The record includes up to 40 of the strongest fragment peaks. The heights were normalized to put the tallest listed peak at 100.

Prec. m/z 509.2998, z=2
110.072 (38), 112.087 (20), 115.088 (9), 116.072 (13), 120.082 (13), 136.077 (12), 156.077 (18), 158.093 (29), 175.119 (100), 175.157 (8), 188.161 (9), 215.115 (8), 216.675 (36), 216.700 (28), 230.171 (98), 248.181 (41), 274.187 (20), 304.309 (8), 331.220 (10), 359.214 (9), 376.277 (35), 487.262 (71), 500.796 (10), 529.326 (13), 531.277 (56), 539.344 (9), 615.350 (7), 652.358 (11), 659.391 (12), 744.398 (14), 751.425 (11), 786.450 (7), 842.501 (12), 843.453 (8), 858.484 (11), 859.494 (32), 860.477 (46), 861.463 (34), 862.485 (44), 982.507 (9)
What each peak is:
ion	m/z
y1 +R	175.119
y7	659.391
b1 +[+229.1629]-E	359.214
b3 +LG	529.326
b6 +LGS	786.450
y1-NH3	158.093
y2-NH3	215.115
a1	331.220
immonium R-NH3	112.087
intact tag	230.171
Call: [+229.1629]-ELGLGSGR, low; [+229.1629]-EAVSQVR, very low

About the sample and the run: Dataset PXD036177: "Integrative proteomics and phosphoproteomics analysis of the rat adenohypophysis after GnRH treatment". Organism(s): Rattus norvegicus. Sample conditions: material: adenohypophysis; multiplexed conditions: negative control and GnRH (gonadorelin) treated. Digested with trypsin. Recorded with HCD fragmentation (instrument: Q Exactive HF).